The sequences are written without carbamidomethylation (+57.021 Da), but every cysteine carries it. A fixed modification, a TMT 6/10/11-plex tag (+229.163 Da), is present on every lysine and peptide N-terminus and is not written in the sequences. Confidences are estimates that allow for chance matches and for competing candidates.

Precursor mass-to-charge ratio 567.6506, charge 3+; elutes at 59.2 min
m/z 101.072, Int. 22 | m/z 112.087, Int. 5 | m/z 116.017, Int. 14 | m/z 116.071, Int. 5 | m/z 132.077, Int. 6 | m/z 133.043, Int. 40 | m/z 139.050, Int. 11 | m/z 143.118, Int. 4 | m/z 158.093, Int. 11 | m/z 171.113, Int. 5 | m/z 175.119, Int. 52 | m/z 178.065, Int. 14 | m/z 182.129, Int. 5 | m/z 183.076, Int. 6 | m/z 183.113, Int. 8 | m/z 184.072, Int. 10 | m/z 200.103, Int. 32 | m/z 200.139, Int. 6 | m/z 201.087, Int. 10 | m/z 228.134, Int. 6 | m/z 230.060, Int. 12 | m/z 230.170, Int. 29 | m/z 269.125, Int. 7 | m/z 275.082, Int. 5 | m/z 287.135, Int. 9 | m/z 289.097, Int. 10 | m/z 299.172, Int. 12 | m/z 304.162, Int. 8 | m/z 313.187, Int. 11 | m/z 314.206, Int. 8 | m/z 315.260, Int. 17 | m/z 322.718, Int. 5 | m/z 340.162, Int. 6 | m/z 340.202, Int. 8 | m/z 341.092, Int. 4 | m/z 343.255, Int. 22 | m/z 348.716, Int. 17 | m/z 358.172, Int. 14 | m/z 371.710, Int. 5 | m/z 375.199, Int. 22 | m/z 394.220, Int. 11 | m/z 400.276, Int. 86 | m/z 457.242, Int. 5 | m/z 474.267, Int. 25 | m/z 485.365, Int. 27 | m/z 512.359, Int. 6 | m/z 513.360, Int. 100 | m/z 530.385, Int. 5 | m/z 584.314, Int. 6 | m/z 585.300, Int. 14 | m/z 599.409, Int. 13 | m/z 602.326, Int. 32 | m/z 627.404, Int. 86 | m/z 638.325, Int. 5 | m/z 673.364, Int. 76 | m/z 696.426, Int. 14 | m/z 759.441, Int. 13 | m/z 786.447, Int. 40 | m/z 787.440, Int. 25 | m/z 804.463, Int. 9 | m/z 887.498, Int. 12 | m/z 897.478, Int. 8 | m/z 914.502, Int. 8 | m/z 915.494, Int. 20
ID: IGLNCQLAQVAER, 0.99
PTMs: only the fixed ones | Formula: C69[13C]4H126N21[15N]O22S | Explained intensity: 83% | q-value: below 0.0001 | From protein: Beta-galactosidase (lacZ, P00722) | Location: 883-895 | Taxon: Escherichia coli
Explained peaks:
y1	175.12
y2	304.16
y3	375.20
y4	474.27
y5	602.33
y6	673.36
y7	786.45
y8	914.50
b1	343.26
b2	400.28
b3	513.36
b4	627.40
b5	787.44
b6	915.49
y1-17	158.09
y2-17	287.14
y3-17	358.17
y4-17	457.24
y5-18	584.31
y5-17	585.30
b6-18	897.48
a1	315.26
a3	485.37
a4	599.41
a5	759.44
a6	887.50
internal GL-28	143.12
internal GL	171.11
internal AE-18	183.08
internal AQ	200.10
internal LN-28	200.14
internal AE	201.09
internal LN	228.13
internal NC	275.08
internal CQ	289.10
internal AQV	299.17
internal QLA	313.19
immonium Q	101.07
immonium R-17	112.09
immonium C(cam)	133.04
whole tag	230.17

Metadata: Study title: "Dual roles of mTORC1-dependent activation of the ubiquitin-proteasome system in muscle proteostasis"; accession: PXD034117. Species of origin: Mus musculus. Recorded for this sample: material: skeletal muscle. Proteolytic enzyme: trypsin. The instrument used was Q Exactive HF.